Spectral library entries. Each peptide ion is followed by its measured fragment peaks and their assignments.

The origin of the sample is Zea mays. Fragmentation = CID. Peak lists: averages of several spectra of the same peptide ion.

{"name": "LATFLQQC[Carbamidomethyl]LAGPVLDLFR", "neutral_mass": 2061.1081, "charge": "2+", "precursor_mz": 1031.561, "ms2": [[433.240, 216, "b4"], [518.324, 137, "a5"], [545.358, 99], [546.321, 206, "b5"], [550.287, 229, "y4"], [663.372, 197, "y5"], [674.378, 251, "b6"], [802.430, 248, "b7"], [859.497, 419, "y7"], [916.508, 1000, "y8"], [940.489, 145], [963.472, 105], [987.549, 381, "y9"], [1058.578, 155], [1075.546, 215, "b9"], [1100.631, 193, "y10"], [1146.582, 237, "b10"], [1260.661, 178, "y11"]]}
Reliability: 0.99

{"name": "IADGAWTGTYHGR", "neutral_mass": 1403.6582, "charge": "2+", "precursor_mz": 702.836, "ms2": [[315.126, 160, "internal ADGA"], [369.199, 195, "y3"], [428.211, 83, "b5"], [473.201, 87], [524.742, 53, "y9^2"], [532.256, 139, "y4"], [553.251, 212, "y10^2"], [580.809, 37], [586.289, 131, "a6"], [596.268, 44, "b6-H2O"], [610.771, 247, "y11^2"], [614.286, 170, "b6"], [626.281, 85], [633.303, 229, "y5"], [637.288, 155, "y12-H2O^2"], [646.293, 330, "y12^2"], [690.323, 1000, "y6"], [692.332, 61], [693.828, 138, "parent-H2O^2"], [697.320, 72, "b7-H2O"], [716.334, 64], [734.340, 67], [774.348, 48, "y7-NH3"], [791.367, 866, "y7"], [793.383, 95], [902.397, 49], [977.447, 849, "y8"], [1048.487, 107, "y9"], [1105.515, 129, "y10"], [1106.498, 104], [1205.504, 17], [1220.528, 75, "y11"], [1222.528, 51]]}
Reliability: 0.99

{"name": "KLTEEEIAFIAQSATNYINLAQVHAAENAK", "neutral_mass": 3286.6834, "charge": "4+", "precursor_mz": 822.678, "ms2": [[457.737, 145, "b8^2"], [531.271, 226, "b9^2"], [587.813, 292, "b10^2"], [603.300, 141, "y6"], [623.330, 242, "b11^2"], [633.321, 207, "y12^2"], [682.005, 106], [687.356, 84, "b12^2"], [689.865, 296, "y13^2"], [699.676, 102], [721.869, 122, "b13-H2O^2"], [722.368, 137, "b13-H2O^2 M+1"], [730.350, 182, "b6"], [730.875, 188, "b13^2"], [731.370, 211, "b13^2 M+1"], [740.358, 257, "y7"], [757.386, 99, "b14-H2O^2"], [771.396, 214, "y14^2"], [818.414, 162, "parent-NH3^4"], [828.417, 284, "y15^2"], [839.424, 134, "y8"], [843.434, 304, "b7"], [878.941, 518, "y16^2"], [905.949, 86, "y17-NH3^2"], [914.466, 1000, "b8"], [948.969, 89, "y18-H2O^2"], [949.464, 169, "y9-H2O"], [957.974, 549, "y18^2"], [967.482, 138, "y9"], [1013.492, 218, "y19-NH3^2"], [1022.002, 309, "y19^2"], [1038.518, 168, "y10"], [1040.505, 122], [1048.517, 92, "y20-H2O^2"], [1049.011, 159, "y20-NH3^2"], [1057.521, 311, "y20^2"], [1061.537, 822, "b9"], [1174.620, 264, "b10"], [1245.656, 159, "b11"], [1265.644, 123, "y12"]]}
Reliability: 0.99